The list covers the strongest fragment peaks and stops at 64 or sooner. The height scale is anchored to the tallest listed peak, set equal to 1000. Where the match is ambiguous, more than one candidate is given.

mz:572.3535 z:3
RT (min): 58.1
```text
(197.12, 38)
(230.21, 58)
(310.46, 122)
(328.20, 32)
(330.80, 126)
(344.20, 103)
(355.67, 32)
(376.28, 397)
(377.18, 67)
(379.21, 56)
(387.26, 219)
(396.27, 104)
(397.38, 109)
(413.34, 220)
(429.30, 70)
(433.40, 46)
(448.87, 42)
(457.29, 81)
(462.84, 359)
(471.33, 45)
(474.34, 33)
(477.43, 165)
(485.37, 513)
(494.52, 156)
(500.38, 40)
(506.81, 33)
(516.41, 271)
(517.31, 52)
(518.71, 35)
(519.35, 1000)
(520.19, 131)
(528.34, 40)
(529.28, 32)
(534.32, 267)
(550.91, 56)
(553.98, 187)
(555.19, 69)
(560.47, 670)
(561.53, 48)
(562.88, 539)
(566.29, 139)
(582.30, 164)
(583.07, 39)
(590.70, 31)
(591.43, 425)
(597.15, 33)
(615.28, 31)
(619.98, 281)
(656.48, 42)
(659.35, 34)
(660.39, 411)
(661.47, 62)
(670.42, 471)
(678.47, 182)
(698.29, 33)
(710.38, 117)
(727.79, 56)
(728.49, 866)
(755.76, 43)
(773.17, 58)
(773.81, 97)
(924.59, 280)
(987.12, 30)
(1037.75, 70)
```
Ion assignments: 376.28 -> y1 | 477.43 -> y2 | 534.32 -> y3 | 591.43 -> y4 | 678.47 -> y5 | 396.27 -> y6++ | 494.52 -> y8++ | 550.91 -> y9++ | 457.29 -> b2 | 528.34 -> b3 | 615.28 -> b4 | 728.49 -> b5 | 413.34 -> b6++ | 924.59 -> b7 | 462.84 -> b7++ | 1037.75 -> b8 | 519.35 -> b8++ | 562.88 -> b9++ | 619.98 -> b11++ | 670.42 -> b12++ | 516.41 -> y3-H2O | 660.39 -> y5-H2O | 387.26 -> y6-H2O++ | 485.37 -> y8-H2O++ | 553.98 -> b9-H2O++ | 582.30 -> b10-H2O++ | 429.30 -> a2 | 500.38 -> a3 | 566.29 -> precursor-H2O+++ | 377.18 -> y1 M+1 | 661.47 -> y5-H2O M+1
Peptide matches:
- (+229.16)-QVASIPVLSGGTK(+229.16) 99%
Mods: a TMT 6/10/11-plex tag on the N-terminus and a TMT 6/10/11-plex tag on K13
Calculated mass: 1714.0395 Da
Backbone bonds with an ion: 11 of 12
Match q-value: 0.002
Taxon: Mus musculus
Measured neutral mass: 1714.039 Da
Stretches of unproven order: Q1-V2

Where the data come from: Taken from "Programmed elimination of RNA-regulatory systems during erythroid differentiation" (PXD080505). The study's record names Homo sapiens and Mus musculus. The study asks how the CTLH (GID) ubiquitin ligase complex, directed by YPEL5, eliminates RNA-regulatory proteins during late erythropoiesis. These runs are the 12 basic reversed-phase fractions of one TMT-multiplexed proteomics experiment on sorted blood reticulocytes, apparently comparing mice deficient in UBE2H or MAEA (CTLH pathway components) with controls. Sorted reticulocytes lysed in urea, reduced/alkylated, chloroform-methanol precipitated, Trypsin/LysC digested, TMT labeled, pooled, basic pH reversed-phase fractionated (12 fractions), nanoLC on Accucore C18, Orbitrap Lumos/Ascend with FAIMS in SPS-MS3 mode. Conditions of this sample: material: sorted blood reticulocytes; method: TMT multiplexed, SPS-MS3 with FAIMS; fraction: BPRP fraction 03. Protease for the digest: trypsin. Dissociation method: CID. Fragments were measured at unit resolution, so match them within 0.5 m/z.